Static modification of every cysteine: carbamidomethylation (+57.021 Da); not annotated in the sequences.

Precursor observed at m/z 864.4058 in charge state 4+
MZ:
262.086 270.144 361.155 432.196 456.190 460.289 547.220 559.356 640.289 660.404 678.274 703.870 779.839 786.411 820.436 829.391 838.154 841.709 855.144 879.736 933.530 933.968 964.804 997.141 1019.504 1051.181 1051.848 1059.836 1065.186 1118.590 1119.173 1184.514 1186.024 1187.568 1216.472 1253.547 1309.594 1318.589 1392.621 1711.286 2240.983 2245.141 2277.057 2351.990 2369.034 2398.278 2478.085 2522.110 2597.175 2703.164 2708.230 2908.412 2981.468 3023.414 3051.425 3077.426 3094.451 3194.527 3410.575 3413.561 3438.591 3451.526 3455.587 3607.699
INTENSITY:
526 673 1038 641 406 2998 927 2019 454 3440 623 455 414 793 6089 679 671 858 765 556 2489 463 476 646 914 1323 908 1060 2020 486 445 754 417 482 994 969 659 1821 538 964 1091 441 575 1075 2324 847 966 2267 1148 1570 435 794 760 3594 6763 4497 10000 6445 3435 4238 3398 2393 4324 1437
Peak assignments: 460.289 [y4], 559.356 [y5 +V], 660.404 [y6 +T], 820.436 [y7 +C], 933.530 [y8 +L], 2908.412 [y25], 3023.414 [y26 +D], 3094.451 [y27 +A], 1065.186 [y28³⁺ +V], 262.086 [b2 +TC], 361.155 [b3 +V], 432.196 [b4 +A], 547.220 [b5 +D], 2522.110 [b22], 703.870 [y12-NH3²⁺], 3077.426 [y27-NH3], 1309.594 [b23-NH3²⁺]
Peptide call: TCVADESAENCDKSLHTLFGDK(carb)LCTVATLR, 0.30; or TCVADESAENCDK(carb)SLHTLFGDKLCTVATLR, 0.05; or something else, 0.65
The peaks do not settle the modification site.

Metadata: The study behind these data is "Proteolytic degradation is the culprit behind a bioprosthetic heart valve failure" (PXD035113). Source species: Homo sapiens. The peptides result from digestion with trypsin. Instrument used: maXis.